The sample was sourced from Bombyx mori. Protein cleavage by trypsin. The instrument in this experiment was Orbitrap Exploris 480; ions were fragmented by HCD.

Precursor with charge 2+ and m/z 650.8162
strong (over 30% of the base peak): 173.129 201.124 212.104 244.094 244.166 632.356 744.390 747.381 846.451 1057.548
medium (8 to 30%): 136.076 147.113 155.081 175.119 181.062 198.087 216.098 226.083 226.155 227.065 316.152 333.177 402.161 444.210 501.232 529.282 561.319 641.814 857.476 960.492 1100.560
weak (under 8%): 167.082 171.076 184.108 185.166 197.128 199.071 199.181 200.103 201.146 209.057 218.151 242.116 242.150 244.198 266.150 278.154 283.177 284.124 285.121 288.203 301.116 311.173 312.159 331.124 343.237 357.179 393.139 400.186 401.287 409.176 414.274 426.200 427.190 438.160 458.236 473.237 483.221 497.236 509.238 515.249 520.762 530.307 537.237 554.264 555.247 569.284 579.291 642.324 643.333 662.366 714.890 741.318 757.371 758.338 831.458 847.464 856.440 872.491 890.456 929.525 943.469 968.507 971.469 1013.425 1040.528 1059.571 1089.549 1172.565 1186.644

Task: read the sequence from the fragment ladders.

From precursor m/z 650.8162 and charge 2+, the neutral mass comes to 1299.618 Da.

y series, reading in from the C-terminus, initial value water plus a proton (19.018):
y1 175.119: +156.101 = R
y2 288.203: +113.084 = L/I
y3 401.287: +113.084 = L/I
y4 561.319: +160.032 = C(+57.02)
y5 632.356: +71.037 = A
y6 747.381: +115.025 = D
y7 846.451: +99.070 = V
y8 960.492: +114.041 = N
y9 1057.548: +97.056 = P
y10 1172.565: +115.017 = D
The whole peptide (MH+) lies 128.06 above the last y ion, matching Q

b ions in order from the N-terminus, measured from a proton (1.007):
b2 244.094: +243.087 = possibly D + Q, or E + N, or G + W
b? 554.264: +310.170 = a gap, left open
b? 1013.425: +459.161 = a gap, left open
Step from the last b ion to MH+ less water: 269.19 = possibly L/I + R

The peptide assignment is QDPNVDAC(cam)LLR, for which the calculated mass is 1299.624 Da. Caveat: nothing in these steps tells L from I.

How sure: strong
Interpreted peaks: {"175.119": "y1", "288.203": "y2", "401.287": "y3", "561.319": "y4", "632.356": "y5", "747.381": "y6", "846.451": "y7", "960.492": "y8", "1057.548": "y9", "529.282": "y9²⁺", "1172.565": "y10", "244.094": "b2", "554.264": "b5", "1013.425": "b9", "943.469": "y8-NH3", "1040.528": "y9-NH3", "520.762": "y9-NH3²⁺", "226.083": "b2-H2O", "227.065": "b2-NH3", "438.160": "b4-NH3", "537.237": "b5-NH3", "216.098": "a2", "641.814": "parent-H2O²⁺", "311.173": "int(PNV)", "400.186": "int(NVDA)", "426.200": "int(DPNV)", "497.236": "int(PNVDA)"}